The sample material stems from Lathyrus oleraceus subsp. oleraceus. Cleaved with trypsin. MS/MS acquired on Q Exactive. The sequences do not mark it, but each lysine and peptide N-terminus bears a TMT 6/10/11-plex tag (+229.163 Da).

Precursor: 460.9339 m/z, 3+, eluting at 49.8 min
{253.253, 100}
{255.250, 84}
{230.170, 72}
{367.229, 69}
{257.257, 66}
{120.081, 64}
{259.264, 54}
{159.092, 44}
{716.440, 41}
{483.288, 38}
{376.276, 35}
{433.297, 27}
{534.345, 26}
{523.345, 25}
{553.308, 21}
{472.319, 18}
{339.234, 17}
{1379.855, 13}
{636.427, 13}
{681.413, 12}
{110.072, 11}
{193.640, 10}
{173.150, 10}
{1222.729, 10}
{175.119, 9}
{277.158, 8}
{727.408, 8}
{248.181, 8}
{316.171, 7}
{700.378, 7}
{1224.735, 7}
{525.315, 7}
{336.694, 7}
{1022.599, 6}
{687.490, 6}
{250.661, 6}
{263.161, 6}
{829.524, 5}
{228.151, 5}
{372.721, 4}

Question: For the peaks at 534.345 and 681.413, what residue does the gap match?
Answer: A residue mass of 147.068, that of phenylalanine (F), matches the observed gap of 147.068.

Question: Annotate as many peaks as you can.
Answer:
110.072 H immonium
120.081 F immonium
159.092 W immonium
230.170 tag ion
277.158 b2++
339.234 a1+
367.229 b1+
376.276 y1+
433.297 y2+
525.315 a2+
534.345 y3+
553.308 b2+
681.413 y4+
700.378 b3+

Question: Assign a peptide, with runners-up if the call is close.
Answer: HWFFTGK - very strong, 99%

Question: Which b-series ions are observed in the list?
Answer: b1, b2 and b3.